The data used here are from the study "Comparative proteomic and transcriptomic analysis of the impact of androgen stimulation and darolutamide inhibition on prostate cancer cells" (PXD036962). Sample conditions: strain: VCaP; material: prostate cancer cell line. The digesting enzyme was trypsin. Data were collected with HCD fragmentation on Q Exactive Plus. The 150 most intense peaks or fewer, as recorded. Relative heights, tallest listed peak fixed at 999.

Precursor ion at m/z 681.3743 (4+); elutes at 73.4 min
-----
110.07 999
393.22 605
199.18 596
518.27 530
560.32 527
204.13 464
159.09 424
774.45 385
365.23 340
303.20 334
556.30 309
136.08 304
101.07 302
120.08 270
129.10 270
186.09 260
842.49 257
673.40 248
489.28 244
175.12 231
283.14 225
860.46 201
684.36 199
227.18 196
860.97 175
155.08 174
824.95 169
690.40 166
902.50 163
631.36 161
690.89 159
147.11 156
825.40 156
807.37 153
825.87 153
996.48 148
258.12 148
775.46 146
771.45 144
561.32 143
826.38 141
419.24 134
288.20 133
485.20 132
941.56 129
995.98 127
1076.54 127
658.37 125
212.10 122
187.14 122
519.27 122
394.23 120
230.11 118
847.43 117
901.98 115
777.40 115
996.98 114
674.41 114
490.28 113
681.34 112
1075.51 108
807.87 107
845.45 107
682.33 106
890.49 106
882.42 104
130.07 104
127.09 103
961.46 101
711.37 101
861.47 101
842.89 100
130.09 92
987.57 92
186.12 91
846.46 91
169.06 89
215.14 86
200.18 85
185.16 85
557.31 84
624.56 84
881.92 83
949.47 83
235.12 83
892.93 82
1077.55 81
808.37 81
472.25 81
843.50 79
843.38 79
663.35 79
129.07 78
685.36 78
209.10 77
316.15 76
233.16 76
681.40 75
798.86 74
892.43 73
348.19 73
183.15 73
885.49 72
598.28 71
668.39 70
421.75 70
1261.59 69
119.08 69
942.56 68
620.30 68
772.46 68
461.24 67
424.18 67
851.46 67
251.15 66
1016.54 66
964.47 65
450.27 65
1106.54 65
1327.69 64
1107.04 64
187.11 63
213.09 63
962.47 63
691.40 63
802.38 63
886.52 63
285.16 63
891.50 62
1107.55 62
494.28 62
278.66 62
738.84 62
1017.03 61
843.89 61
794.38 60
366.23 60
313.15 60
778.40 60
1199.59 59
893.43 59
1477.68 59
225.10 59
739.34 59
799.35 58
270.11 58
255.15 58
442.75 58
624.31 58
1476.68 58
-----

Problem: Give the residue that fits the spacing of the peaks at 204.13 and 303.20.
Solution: The residue matching the gap of 99.07 is valine (V), residue mass 99.07.

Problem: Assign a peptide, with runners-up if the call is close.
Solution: AALHPPALAVLSHTPDGATQTIAWVGK
Posterior probability: 99%
Could also be: none found

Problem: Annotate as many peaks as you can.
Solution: immonium Q 101.07; immonium H 110.07; y1-18 129.10; y1-17 130.09; y1 147.11; immonium W 159.09; y2-18 186.12; y2-17 187.11; y2 204.13; int(GAT-18) 212.10; int(GAT) 230.11; int(PDG) 270.11; y3 303.20; a4 365.23; a4 13C 366.23; b4 393.22; b4 13C 394.23; int(ALHP) 419.24; b9^2 421.75; y8-18^2 442.75; int(PPALA) 450.27; y4-17 472.25; y4 489.28; y4 13C 490.28; y5 560.32; y5 13C 561.32; b7 658.37; y13-18^2 663.35; y6 673.40; y6 13C 674.41; b14^2 690.40; b14^2 13C 690.89; b14^2 13C2 691.40; b8 771.45; b8 13C 772.46; y7 774.45; b17^2 824.95; b9 842.49; b9 13C 843.50; b18-18^2 851.46; b18^2 860.46; b18^2 13C 860.97; b18^2 13C2 861.47; y8-17 885.49; b19-18^2 901.98; b10 941.56; b10 13C 942.56; b21-18^2 1016.54; b21-18^2 13C 1017.03

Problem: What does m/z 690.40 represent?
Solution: The annotation at m/z 690.40 is b14^2, which stands for the first 14 residues (AALHPPALAVLSHT), charge 2+.

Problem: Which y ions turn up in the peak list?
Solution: y1, y2, y3, y4, y5, y6 and y7.